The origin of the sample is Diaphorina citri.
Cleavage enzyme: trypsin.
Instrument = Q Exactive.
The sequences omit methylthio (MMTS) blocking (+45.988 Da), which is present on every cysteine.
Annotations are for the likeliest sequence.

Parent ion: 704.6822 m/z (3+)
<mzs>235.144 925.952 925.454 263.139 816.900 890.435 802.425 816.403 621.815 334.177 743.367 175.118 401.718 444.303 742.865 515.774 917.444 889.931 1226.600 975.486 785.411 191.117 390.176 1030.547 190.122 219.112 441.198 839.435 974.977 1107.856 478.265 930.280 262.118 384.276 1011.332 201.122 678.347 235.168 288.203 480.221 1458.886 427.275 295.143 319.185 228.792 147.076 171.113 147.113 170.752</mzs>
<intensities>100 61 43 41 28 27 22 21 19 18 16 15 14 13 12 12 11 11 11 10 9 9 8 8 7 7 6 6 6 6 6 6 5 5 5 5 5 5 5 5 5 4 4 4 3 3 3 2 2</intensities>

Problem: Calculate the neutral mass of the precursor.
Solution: Mass (neutral) 2111.025 Da, computed as (m/z − 1.00728) × 3.

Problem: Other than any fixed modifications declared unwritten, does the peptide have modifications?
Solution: No reportable modification.

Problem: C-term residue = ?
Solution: R (arginine).

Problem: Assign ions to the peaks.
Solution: 175.118 = y1, 444.303 = y3, 802.425 = y6, 401.718 = y6^2, 917.444 = y7, 1030.547 = y8, 515.774 = y8^2, 621.815 = y10^2, 742.865 = y12^2, 816.403 = y13^2, 889.931 = y14^2, 925.454 = y15^2, 974.977 = y16^2, 263.139 = b2, 334.177 = b3, 427.275 = y3-17, 785.411 = y6-17, 235.144 = a2, 171.113 = int VA, 191.117 = int AF-28, 219.112 = int AF, 262.118 = int FN, 295.143 = int FF, 390.176 = int FNQ, 441.198 = int PDID, 480.221 = int AFFN, 743.367 = y12^2 iso1, 816.900 = y13^2 iso1, 925.952 = y15^2 iso1, 975.486 = y16^2 iso1

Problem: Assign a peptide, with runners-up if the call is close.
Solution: YVAFFNQPDIDGWDIRR
Match probability: 0.99
Other candidates: none

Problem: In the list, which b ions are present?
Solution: b2 and b3.

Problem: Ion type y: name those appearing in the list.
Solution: y1, y3, y6, y7, y8, y10, y12, y13, y14, y15 and y16.

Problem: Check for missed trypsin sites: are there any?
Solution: No cut occurred after R16, so the count is 1.